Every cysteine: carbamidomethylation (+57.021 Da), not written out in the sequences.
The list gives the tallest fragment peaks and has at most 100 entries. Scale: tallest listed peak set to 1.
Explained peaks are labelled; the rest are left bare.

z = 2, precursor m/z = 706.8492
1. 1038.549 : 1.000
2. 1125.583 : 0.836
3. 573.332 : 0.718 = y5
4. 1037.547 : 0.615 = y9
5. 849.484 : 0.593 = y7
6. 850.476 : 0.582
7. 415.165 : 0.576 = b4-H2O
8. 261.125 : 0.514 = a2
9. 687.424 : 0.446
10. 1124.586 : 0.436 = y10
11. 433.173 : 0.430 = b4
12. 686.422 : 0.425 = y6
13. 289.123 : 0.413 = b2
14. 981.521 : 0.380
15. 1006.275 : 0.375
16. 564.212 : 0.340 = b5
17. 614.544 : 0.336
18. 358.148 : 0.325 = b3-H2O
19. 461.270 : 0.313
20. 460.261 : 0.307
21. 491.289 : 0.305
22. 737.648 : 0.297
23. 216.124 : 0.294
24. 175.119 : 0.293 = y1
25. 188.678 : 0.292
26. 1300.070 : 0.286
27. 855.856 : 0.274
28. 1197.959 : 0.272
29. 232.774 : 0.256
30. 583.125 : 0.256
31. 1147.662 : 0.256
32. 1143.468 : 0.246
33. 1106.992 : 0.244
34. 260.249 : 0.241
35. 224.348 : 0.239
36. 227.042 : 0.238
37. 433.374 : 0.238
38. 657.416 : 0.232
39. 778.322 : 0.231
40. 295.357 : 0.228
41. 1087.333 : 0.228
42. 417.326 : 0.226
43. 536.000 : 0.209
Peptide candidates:
* (+27.99)-M(+15.99)ISGMYLGEIVR 85%
PTMs: formylation on the N-terminus and oxidation on M1
Share of listed intensity explained: 36%
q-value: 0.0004
Precursor neutral mass: 1411.684 Da

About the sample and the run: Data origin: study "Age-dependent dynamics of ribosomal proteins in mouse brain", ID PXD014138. The origin of the sample is Mus musculus. The study examines how ribosomal protein composition changes with age in mouse brain tissues (cerebellum, hippocampus, cortex) compared with liver. Monosomes and polysomes were isolated at juvenile, young adult and mature adult ages and their proteins quantified by LC-MS/MS. Only one run is present, which appears to be a spectral library acquisition. Recorded for this sample: strain: CD-1 IGS. Protease: trypsin. Mass spectrometer: Orbitrap Fusion.